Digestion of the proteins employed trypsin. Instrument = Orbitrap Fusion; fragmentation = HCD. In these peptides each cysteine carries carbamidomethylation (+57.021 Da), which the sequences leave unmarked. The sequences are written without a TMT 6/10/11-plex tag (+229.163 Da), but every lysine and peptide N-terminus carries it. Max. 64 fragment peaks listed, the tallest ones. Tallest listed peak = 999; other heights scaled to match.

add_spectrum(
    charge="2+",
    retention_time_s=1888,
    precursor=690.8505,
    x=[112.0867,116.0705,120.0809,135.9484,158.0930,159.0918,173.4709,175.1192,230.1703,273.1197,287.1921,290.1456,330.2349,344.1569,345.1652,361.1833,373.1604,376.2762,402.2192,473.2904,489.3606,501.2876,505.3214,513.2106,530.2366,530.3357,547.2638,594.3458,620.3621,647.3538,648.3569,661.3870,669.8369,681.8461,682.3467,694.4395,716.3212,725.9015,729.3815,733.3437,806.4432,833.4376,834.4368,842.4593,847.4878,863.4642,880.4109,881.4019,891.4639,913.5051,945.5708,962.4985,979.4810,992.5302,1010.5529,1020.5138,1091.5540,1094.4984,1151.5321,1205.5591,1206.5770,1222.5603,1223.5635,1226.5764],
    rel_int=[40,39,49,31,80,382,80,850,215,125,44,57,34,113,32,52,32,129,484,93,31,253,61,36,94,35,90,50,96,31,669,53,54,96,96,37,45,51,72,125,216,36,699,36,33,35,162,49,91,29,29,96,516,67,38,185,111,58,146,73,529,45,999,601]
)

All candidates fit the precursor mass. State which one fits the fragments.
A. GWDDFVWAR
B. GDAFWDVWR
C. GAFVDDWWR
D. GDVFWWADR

D: GDVFWWADR.

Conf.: 0.99
Annotation:
y1: 175.1192
y2: 290.1456
y3: 361.1833
y4: 547.2638
y5: 733.3437
y6: 880.4109
y7: 979.4810
y8: 1094.4984
b1: 287.1921
b2: 402.2192
b3: 501.2876
b4: 648.3569
b5: 834.4368
b6: 1020.5138
b7: 1091.5540
b8: 1206.5770
y1-NH3: 158.0930
y2-NH3: 273.1197
y3-NH3: 344.1569
y4-NH3: 530.2366
y5-NH3: 716.3212
a3: 473.2904
a4: 620.3621
a5: 806.4432
parent-H2O²⁺: 681.8461
imm. R-NH3: 112.0867
imm. F: 120.0809
imm. W: 159.0918
tag ion: 230.1703
parent-H2O²⁺ isotope: 682.3467